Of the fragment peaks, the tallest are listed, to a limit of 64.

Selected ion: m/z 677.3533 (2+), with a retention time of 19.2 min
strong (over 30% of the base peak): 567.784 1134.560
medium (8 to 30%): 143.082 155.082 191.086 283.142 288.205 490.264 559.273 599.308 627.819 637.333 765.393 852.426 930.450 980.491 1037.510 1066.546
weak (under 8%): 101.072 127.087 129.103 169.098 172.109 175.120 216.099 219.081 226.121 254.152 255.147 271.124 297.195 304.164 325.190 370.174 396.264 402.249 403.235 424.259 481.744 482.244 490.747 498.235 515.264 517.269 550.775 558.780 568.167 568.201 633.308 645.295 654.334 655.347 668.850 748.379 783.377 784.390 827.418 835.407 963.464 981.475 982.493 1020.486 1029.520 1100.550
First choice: VGPAVFEHDNIR (confidence 99%)
Calculated mass: 1352.6837 Da
Matched intensity: 20%
Bond coverage: 11 of 11
Neutral mass: 1352.692 Da
Stretches of unproven order: none
Peak assignments: 129.103 (a(2)), 175.120 (y(1)), 254.152 (b(3)), 288.205 (y(2)), 297.195 (a(4)), 325.190 (b(4)), 396.264 (a(5)), 402.249 (y(3)), 424.259 (b(5)), 515.264 (y(8)²⁺), 517.269 (y(4)), 550.775 (y(9)²⁺), 599.308 (y(10)²⁺), 627.819 (y(11)²⁺), 654.334 (y(5)), 783.377 (y(6)), 930.450 (y(7)), 1029.520 (y(8)), 1100.550 (y(9))
Looks chimeric with: SMPGQSQFSVER [z=2] - 219.081 (b(2)), 304.164 (y(2)), 403.235 (y(3)), 490.264 (y(4)), 637.333 (y(5)), 765.393 (y(6)), 852.426 (y(7)), 980.491 (y(8)), 1037.510 (y(9)), 1134.560 (y(10))

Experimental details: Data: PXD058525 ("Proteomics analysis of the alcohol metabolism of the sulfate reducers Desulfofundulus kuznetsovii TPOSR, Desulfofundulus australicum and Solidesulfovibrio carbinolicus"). Experimental condition: material: cells; genotype: wild type; treatment: electron donor: ethanol; dose: 20 mM; medium: sulfate basal medium with cobalt and vitamin B12; time: mid-exponential phase. Proteins were subjected to digestion with trypsin. MS/MS on Orbitrap Exploris 480, fragmentation by HCD.